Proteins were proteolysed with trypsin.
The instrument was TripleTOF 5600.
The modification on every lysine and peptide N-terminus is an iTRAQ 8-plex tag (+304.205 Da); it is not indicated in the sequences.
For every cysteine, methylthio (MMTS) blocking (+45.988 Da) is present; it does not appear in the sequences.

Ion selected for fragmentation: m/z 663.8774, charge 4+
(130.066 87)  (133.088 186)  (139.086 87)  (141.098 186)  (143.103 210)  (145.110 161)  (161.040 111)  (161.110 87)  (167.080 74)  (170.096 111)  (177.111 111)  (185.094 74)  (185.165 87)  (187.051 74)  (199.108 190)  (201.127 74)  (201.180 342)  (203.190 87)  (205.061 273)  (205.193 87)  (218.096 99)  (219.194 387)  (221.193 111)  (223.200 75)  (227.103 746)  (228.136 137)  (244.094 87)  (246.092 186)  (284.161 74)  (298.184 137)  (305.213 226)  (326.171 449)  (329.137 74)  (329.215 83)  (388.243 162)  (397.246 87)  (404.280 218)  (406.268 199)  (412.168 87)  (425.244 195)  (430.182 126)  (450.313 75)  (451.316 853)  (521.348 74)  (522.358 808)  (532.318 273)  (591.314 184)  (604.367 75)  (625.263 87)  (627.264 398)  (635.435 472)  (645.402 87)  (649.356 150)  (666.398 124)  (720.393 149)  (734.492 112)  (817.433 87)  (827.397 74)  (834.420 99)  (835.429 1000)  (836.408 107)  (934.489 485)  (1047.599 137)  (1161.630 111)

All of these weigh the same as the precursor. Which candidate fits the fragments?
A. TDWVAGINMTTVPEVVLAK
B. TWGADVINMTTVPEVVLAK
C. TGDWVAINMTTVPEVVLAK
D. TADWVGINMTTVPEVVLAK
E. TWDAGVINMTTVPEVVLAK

B, which is TWGADVINMTTVPEVVLAK.

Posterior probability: 99%
Fragment annotation: 451.32 (y1) | 522.36 (y2) | 635.44 (y3) | 406.27 (b1) | 649.36 (b3) | 720.39 (b4) | 835.43 (b5) | 934.49 (b6) | 1161.63 (b8) | 244.09 (internal GAD) | 326.17 (internal VPE) | 305.21 (tag ion)